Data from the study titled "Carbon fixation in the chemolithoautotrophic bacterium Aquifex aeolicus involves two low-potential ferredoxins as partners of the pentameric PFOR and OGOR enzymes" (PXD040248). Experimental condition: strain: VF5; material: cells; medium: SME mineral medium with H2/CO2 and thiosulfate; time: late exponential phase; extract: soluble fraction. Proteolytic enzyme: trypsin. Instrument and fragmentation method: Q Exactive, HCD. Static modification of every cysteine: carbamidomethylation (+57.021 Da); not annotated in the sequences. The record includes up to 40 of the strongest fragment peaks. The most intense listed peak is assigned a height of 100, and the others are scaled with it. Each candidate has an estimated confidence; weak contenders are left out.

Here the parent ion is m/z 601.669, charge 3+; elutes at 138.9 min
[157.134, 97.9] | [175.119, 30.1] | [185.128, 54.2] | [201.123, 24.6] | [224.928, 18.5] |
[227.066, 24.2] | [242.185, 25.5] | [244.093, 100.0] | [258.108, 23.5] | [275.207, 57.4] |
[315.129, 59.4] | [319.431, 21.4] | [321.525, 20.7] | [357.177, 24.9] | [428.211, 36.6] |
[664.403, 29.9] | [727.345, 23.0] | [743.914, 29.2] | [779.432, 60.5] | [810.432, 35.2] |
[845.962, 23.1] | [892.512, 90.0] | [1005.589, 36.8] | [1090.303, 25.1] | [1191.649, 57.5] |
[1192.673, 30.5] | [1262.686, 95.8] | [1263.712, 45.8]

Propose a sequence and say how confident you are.
IADQLADALLDEFIKK (0.90); alternatively IADQIADALLDEFLKK (0.10)
The I/L forms fit the peaks equally well.

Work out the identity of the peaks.
* 157.134 = a2
* 185.128 = b2
* 242.185 = IK internal
* 244.093 = DQ internal
* 258.108 = ADA internal
* 275.207 = y2
* 315.129 = ADQ internal
* 357.177 = DQL internal
* 428.211 = b4
* 664.403 = y5
* 743.914 = y13-NH3++
* 779.432 = y6
* 892.512 = y7
* 1005.589 = y8
* 1191.649 = y10
* 1262.686 = y11

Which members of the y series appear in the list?
y2, y5, y6, y7, y8, y10 and y11.